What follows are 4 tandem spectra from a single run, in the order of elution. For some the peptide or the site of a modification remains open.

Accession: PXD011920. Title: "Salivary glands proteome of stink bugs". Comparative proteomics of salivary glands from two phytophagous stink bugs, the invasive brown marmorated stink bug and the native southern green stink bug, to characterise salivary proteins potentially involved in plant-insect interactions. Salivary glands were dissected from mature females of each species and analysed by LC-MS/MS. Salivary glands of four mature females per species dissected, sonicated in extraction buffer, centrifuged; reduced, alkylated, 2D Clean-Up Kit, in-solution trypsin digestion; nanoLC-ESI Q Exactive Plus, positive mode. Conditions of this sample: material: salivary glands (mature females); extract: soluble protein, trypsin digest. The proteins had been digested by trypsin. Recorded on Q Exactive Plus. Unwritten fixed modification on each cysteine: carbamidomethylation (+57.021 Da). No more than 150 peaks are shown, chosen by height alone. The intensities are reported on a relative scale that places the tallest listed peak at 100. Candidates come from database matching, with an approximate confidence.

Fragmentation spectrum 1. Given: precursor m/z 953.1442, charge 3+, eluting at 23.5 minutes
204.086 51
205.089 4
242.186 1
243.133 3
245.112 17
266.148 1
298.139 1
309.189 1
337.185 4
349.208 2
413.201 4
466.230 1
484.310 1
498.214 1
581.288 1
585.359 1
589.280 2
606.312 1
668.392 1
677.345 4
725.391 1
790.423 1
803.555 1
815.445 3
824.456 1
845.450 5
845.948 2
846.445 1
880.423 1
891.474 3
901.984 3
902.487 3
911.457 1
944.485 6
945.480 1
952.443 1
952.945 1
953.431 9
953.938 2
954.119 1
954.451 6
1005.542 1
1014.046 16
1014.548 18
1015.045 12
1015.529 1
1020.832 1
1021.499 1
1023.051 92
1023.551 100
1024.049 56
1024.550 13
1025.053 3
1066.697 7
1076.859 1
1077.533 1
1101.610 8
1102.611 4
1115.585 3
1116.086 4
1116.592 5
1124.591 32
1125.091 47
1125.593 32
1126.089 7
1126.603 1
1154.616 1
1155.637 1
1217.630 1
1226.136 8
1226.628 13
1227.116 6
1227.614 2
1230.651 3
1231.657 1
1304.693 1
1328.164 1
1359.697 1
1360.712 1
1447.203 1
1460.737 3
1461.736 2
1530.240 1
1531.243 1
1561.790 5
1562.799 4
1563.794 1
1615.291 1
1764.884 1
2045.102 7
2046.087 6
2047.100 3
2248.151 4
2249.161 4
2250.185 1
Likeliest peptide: no reliable match

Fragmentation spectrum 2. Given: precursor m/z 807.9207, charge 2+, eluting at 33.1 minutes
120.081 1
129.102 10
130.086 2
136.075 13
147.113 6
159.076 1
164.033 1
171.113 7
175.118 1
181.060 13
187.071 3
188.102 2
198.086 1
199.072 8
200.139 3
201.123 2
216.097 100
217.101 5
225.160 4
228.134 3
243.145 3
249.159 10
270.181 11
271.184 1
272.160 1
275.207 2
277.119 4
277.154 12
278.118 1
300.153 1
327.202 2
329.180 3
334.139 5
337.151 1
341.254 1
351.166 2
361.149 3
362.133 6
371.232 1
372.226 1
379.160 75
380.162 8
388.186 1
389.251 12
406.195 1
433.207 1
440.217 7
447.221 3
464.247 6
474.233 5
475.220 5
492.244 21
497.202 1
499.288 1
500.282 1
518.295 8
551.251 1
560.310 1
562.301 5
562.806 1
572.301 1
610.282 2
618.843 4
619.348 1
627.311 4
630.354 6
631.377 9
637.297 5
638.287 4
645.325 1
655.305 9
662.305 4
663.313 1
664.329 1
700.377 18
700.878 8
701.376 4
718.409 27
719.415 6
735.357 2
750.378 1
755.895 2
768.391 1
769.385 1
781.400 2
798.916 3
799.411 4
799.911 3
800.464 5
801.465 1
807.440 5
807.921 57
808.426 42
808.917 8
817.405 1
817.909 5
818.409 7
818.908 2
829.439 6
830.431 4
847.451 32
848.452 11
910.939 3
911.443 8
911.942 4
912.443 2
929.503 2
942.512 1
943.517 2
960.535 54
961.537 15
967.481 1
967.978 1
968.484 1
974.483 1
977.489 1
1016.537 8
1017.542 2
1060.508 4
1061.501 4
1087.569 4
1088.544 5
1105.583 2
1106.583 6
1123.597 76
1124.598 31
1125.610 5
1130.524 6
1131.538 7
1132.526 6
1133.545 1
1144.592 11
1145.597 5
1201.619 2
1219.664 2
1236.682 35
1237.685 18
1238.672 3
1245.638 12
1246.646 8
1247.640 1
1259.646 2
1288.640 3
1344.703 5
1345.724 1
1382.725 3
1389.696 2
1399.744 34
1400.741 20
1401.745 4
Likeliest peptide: no reliable match
A peptide near this m/z would explain some peaks: VAVVTGASEGIGEGIVR (2+), giving 171.113 b2 | 175.118 y1 | 270.181 b3 | 630.354 y6 | 800.464 y8 | 929.503 y9 | 1016.537 y10 | 1087.569 y11 | 1144.592 y12 | 1245.638 y13

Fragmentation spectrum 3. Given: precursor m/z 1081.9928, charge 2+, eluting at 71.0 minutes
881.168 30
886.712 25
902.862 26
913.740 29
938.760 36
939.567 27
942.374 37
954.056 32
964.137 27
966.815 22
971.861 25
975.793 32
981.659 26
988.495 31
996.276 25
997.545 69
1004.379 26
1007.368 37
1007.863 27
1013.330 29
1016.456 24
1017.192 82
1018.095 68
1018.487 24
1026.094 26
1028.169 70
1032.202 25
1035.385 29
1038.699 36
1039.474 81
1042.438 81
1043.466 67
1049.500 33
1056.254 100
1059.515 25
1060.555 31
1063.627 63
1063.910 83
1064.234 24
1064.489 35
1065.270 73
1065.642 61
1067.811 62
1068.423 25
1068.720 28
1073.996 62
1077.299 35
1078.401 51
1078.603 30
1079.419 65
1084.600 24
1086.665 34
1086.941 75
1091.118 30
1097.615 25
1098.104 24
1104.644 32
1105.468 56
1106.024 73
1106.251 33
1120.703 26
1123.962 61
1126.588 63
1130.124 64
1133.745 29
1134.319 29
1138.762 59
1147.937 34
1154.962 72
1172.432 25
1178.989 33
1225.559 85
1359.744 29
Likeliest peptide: not identified

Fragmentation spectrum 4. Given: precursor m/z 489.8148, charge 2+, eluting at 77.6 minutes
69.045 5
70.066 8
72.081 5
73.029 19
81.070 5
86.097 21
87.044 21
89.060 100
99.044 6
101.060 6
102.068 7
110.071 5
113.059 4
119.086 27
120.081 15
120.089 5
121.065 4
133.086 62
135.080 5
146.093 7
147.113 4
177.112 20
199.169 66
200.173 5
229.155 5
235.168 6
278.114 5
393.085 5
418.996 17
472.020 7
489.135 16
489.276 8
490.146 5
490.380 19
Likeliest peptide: none found